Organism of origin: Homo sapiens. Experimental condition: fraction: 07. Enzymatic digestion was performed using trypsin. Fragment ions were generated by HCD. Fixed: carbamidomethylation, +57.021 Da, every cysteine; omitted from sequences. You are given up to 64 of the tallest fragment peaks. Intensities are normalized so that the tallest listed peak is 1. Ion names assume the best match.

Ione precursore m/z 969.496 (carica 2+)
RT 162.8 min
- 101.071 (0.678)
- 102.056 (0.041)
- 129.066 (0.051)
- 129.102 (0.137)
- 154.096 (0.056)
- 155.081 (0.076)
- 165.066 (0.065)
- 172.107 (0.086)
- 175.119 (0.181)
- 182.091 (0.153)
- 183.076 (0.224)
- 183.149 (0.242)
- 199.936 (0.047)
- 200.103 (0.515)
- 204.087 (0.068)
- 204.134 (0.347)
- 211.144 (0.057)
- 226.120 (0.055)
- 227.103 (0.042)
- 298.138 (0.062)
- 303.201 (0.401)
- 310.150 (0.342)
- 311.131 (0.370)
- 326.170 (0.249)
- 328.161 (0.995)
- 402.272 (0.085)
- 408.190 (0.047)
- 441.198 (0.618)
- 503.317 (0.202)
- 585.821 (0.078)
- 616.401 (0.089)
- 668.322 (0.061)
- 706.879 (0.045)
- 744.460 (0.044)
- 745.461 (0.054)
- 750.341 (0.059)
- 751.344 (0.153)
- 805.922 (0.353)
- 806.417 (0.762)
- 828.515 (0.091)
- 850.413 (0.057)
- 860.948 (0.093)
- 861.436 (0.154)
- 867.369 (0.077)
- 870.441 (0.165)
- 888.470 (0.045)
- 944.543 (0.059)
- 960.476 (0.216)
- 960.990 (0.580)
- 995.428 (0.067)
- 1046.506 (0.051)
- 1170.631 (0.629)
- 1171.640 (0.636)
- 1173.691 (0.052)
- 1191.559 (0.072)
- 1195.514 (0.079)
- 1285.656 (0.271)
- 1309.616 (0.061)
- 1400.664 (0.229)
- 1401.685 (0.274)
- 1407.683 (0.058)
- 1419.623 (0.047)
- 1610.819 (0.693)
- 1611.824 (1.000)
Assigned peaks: a1 = 101.07; immonium E = 102.06; y1-H2O = 129.10; a2 = 172.11; b2-H2O = 182.09; b2-NH3 = 183.08; int(PL-CO) = 183.15; b2 = 200.10; y2 = 204.13; int(PL) = 211.14; int(QP) = 226.12; int(PE) = 227.10; int(PEA) = 298.14; y3 = 303.20; b3-H2O = 310.15; b3-NH3 = 311.13; int(PLD) = 326.17; b3 = 328.16; y4 = 402.27; b4-NH3 = 408.19; int(PLDD) = 441.20; y5 = 503.32; y11^2 = 585.82; y6 = 616.40; int(PEAEQL) = 668.32; y7 = 744.46; b7-H2O = 750.34; y15^2 = 805.92; y16-H2O^2 = 860.95; y16-NH3^2 = 861.44; y9 = 944.54; p-H2O^2 = 960.48; p-NH3^2 = 960.99; y11 = 1170.63; y11 iso1 = 1171.64; y12 = 1285.66; y15 = 1610.82; y15 iso1 = 1611.82
First choice: QAQPLDDPEAEQLTVVGK
Match probability: 0.99
Could also be: none close
Modifications: none
Formula: C83H136N22O31
Calculated mass: 1936.9742 Da
Intensity explained: 79%
Stretches of unproven order: Q1-A2, P4-D6, P8-E9, A10-E11, G17-K18